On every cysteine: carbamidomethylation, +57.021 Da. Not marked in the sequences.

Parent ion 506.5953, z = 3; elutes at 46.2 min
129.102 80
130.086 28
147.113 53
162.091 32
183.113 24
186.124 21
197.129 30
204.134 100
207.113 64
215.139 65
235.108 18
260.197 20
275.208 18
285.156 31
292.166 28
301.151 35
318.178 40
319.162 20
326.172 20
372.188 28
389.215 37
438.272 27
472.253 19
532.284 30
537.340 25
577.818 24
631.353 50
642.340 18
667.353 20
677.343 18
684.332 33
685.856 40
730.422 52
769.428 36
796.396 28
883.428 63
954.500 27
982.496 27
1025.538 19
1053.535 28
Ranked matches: {"FSEVRPDAQVANGK": "99%"}
Bond coverage: 7 of 13; From protein: Outer membrane protein, OMP85 family (HMPREF0397_1768, D5REY3); Precursor neutral mass: 1516.764 Da; Order taken from the database: V4-V10
Peak annotations:
129.102 80 y1-H2O
130.086 28 y1-NH3
147.113 53 y1
162.091 32 none
183.113 24 none
186.124 21 y2-H2O
197.129 30 none
204.134 100 y2
207.113 64 a2
215.139 65 none
235.108 18 b2
260.197 20 none
275.208 18 none
285.156 31 VAN internal
292.166 28 none
301.151 35 y3-NH3
318.178 40 y3
319.162 20 none
326.172 20 none
372.188 28 y4-NH3
389.215 37 y4
438.272 27 none
472.253 19 SEVR internal
532.284 30 none
537.340 25 none
577.818 24 y11++
631.353 50 none
642.340 18 y12++
667.353 20 none
677.343 18 none
684.332 33 none
685.856 40 y13++
730.422 52 none
769.428 36 none
796.396 28 none
883.428 63 none
954.500 27 none
982.496 27 none
1025.538 19 none
1053.535 28 none

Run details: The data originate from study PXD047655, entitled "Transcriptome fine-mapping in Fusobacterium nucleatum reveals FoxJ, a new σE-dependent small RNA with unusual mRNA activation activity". Taxonomy: Fusobacterium nucleatum subsp. nucleatum ATCC 23726. Recorded for this sample: strain: ATCC 23726; material: cells; genome: NZ_CP028109.1. The digesting enzyme was trypsin. Spectra from Orbitrap Fusion, fragmentation method HCD.